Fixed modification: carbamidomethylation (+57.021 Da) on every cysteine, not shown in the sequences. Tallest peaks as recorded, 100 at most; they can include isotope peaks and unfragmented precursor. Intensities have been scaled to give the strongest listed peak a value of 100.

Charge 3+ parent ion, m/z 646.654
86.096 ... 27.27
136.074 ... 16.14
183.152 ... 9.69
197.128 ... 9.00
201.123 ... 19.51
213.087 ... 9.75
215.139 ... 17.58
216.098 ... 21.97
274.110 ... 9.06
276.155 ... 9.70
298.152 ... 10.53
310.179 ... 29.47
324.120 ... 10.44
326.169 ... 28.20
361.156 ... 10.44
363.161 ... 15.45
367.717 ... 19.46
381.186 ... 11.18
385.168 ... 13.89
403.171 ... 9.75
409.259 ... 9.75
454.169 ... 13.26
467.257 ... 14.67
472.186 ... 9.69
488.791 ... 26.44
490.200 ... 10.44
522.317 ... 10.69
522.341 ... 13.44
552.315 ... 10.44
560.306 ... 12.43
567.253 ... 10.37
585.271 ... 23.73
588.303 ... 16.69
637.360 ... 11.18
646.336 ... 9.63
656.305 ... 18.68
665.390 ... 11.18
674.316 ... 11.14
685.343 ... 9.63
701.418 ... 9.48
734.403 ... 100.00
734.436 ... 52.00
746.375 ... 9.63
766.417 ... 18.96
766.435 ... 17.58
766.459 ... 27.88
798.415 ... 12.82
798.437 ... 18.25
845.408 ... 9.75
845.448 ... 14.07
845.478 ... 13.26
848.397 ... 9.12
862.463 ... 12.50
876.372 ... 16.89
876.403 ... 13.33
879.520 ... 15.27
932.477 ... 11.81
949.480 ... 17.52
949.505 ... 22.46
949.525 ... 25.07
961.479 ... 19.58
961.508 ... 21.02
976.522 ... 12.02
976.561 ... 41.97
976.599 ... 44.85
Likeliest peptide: ELCSLASDLSQPDLVYK
Confidence: very strong, 99%
Other possibilities: nothing close
Modified residues: only the fixed ones | Molecular formula: C84H136N20O30S | Backbone bonds with an ion: 10 of 16 | Source protein: Proteasome adapter and scaffold protein ECM29 (ECPAS, Q5VYK3) | Position in protein: 1068-1084 | Species: Homo sapiens | Order not shown by the fragments: E1-C3, L5-A6, S7-D8, L14-V15, Y16-K17
Identified fragments: [(86.096, "immonium L/I"), (136.074, "immonium Y"), (215.139, "a2"), (310.179, "y2"), (361.156, "internal LCS"), (367.717, "y6++"), (403.171, "b3"), (472.186, "b4-H2O"), (490.200, "b4"), (522.341, "y4"), (585.271, "b5-H2O"), (588.303, "internal PDLVY"), (637.360, "y5"), (656.305, "b6-H2O"), (674.316, "b6"), (734.403, "y6"), (845.448, "y7-NH3"), (862.463, "y7"), (876.372, "b8"), (932.477, "y8-NH3"), (949.505, "y8")]

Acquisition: The sample was prepared from Homo sapiens. Sample details: material: induced pluripotent stem cells; strain: 32R1-P32. Proteolysis was carried out with trypsin. Spectrometer: TripleTOF 5600.